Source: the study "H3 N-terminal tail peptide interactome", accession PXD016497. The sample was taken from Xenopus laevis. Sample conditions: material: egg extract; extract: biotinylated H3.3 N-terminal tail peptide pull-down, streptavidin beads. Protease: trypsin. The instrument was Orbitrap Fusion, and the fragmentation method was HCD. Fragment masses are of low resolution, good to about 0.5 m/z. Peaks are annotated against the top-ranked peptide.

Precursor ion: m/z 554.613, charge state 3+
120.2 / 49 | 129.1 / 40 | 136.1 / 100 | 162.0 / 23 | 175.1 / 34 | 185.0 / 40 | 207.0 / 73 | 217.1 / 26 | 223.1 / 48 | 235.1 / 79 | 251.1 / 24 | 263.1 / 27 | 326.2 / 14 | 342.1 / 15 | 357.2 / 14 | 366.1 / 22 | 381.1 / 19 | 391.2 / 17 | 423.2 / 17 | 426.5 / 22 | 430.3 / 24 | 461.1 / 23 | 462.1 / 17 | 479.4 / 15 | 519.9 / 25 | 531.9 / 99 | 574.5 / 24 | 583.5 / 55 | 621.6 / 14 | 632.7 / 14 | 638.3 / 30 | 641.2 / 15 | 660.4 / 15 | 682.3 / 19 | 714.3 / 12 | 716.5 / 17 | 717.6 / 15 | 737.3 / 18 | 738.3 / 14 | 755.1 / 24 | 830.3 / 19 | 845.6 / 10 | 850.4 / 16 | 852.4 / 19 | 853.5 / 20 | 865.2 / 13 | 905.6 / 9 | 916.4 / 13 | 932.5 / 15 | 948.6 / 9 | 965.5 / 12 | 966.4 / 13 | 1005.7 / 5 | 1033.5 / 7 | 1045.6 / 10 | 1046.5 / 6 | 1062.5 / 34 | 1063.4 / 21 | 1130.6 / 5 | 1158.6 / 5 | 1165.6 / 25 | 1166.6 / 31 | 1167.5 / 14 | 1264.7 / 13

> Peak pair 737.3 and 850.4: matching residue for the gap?
Gap of 113.1 observed, consistent with residue mass 113.1 for leucine or isoleucine (L/I).

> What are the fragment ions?
| m/z | ion |
|---|---|
| 381.1 | y3 |
| 638.3 | y5 |
| 737.3 | y6 |
| 850.4 | y7 |
| 965.5 | y8 |
| 1062.5 | y9 |
| 531.9 | y9^2 |
| 1165.6 | y10 |
| 583.5 | y10^2 |
| 1264.7 | y11 |
| 714.3 | y12^2 |
| 235.1 | b2 |
| 641.2 | b11^2 |
| 129.1 | y1-H2O |
| 1045.6 | y9-NH3 |
| 207.0 | a2 |
| 217.1 | b2-H2O or y2-NH3 |
| 120.2 | imm(F) |
| 136.1 | imm(Y) |
| 1046.5 | y9-NH3 M+1 |
| 1063.4 | y9 M+1 |

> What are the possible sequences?
FSYVCPDLVKEFSK
Est. probability: 99%
Runners-up: none